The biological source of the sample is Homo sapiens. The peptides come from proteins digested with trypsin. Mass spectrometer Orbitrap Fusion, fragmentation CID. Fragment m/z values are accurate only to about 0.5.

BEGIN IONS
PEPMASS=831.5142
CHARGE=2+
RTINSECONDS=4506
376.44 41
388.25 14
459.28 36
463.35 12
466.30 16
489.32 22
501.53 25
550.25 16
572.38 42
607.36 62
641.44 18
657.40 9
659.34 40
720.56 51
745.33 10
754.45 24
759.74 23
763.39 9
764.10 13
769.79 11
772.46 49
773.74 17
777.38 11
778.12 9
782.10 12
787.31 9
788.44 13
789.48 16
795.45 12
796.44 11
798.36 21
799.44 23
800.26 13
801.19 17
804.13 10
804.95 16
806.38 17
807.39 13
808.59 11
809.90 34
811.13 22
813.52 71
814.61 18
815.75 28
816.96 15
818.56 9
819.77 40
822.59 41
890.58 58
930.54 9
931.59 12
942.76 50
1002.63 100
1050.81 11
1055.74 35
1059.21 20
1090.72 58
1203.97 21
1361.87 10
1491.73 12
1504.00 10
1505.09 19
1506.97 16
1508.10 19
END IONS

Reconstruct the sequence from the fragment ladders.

The neutral mass of the precursor (m/z 831.5142, 2+) is 1661.014 Da.

Start at 19.018 (water plus a proton) and follow the y series from the C-terminus:
y1 376.44: +357.42 = K(+229.16)
y2 463.35: +86.91 = S
y3 550.25: +86.90 = S
y4 607.36: +57.11 = G
y5 720.56: +113.20 = L/I
y? 890.58: +170.02 = a mass that would fit A + V, or G + L/I
y? 1090.72: +200.14 = a mass that would fit A + E, or L/I + S, or T + V
y? 1361.87: +271.15 = a mass that would fit D + R
Gap between the last y ion and the whole peptide (MH+): 300.15 = A with the terminal +229.16

For the b series, read from the N-terminus and start from a proton (1.007):
b2 388.25: +387.24 = a mass that would fit A + S, or G + T, after taking off the terminal +229.16
b3 459.28: +71.03 = A
b4 572.38: +113.10 = L/I
b5 659.34: +86.96 = S
b6 772.46: +113.12 = L/I
b? 942.76: +170.30 = a mass that would fit A + V, or G + L/I
b? 1055.74: +112.98 = L/I

The complement of y 1361.87 lies 87.09 from b 388.25: S

Sequence with mass gaps: (tmt)-ASALSL<170.30>LGSSK(tmt). Leu and Ile weigh the same, so both are written L.

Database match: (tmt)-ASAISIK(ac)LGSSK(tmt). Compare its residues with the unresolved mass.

170.30: K(ac), 170.106 by calculation
Calculated mass 1661.013 Da; observed 1661.014 Da.

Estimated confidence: confident, 99%
Marked peaks:
376.44 → y1
463.35 → y2
550.25 → y3
607.36 → y4
720.56 → y5
890.58 → y6
1090.72 → y8
1361.87 → y11
388.25 → b2
459.28 → b3
572.38 → b4
659.34 → b5
772.46 → b6
942.76 → b7
1055.74 → b8
641.44 → b5-H2O
754.45 → b6-H2O
822.59 → prec-H2O++